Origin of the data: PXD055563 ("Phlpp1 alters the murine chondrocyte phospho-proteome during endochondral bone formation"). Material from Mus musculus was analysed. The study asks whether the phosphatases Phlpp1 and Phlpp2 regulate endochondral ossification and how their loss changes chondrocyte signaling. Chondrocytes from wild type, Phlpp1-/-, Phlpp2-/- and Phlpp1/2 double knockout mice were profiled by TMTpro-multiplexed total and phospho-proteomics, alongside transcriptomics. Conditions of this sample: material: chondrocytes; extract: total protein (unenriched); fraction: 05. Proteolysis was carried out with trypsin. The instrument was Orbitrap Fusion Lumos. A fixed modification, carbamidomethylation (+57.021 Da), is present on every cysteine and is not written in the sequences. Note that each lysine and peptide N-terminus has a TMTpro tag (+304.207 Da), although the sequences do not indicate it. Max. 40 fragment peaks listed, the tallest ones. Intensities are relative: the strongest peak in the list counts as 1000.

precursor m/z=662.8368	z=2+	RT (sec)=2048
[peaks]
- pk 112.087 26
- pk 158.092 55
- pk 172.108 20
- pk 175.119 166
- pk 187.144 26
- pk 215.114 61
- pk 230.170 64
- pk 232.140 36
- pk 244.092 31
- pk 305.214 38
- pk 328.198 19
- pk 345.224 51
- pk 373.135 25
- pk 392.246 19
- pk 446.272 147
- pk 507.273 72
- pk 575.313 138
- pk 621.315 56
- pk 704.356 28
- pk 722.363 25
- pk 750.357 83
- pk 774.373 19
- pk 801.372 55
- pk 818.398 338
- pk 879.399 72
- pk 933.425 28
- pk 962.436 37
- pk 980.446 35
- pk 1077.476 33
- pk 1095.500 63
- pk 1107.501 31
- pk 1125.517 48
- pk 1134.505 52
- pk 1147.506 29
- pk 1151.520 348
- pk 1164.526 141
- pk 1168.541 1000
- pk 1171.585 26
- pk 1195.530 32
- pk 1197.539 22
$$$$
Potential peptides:
- SDNEETLGR (confidence 99%)
Modified residues: only the fixed ones
Monoisotopic mass: 1323.6591 Da
Error: -0.0 ppm
Share of listed intensity explained: 46%
Bond coverage: 8 of 8
Explained peaks: y7 818.40; y1 175.12; y4 446.27; y5 575.31; b4 750.36; b2 507.27; b5 879.40; y2-NH3 215.11; b3 621.32; y7-NH3 801.37; y1-NH3 158.09; y3 345.22; intact tag 305.21; b6-H2O 962.44; y2 232.14; b6 980.45; internal NE 244.09; y6 704.36; y8 933.43; imm R-NH3 112.09; internal NEE 373.14; a4 722.36; y3-NH3 328.20; b1 392.25